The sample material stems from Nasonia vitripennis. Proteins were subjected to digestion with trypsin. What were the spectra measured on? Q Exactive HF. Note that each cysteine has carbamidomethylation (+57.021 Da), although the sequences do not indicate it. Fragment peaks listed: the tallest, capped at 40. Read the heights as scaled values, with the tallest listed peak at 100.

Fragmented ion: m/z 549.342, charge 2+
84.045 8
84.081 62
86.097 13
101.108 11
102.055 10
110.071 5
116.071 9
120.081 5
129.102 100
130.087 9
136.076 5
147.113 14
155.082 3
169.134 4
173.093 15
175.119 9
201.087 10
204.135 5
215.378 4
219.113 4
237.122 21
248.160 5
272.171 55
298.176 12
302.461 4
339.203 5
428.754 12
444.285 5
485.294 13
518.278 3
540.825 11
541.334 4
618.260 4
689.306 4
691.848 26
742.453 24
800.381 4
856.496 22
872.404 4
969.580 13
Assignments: 147.113 (y1), 248.160 (y2), 742.453 (y6), 856.496 (y7), 428.754 (y7++), 969.580 (y8), 485.294 (y8++), 129.102 (y1-H2O), 130.087 (y1-NH3), 339.203 (b3-NH3), 101.108 (a1), 540.825 (parent-NH3++), 84.045 (Imm-Q-NH3), 84.081 (Imm-K-NH3), 86.097 (Imm-L/I)
Top hit: KLNPLRQTK
P(correct): 99%
Could also be: nothing close
Modified residues: none
Matched intensity: 58%
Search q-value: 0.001
From protein: Large ribosomal subunit protein uL4 C-terminal domain-containing protein (100114585, A0A7M7G9F4)
Location: 317-325
Species: Nasonia vitripennis
Order not shown by the fragments: P4-Q7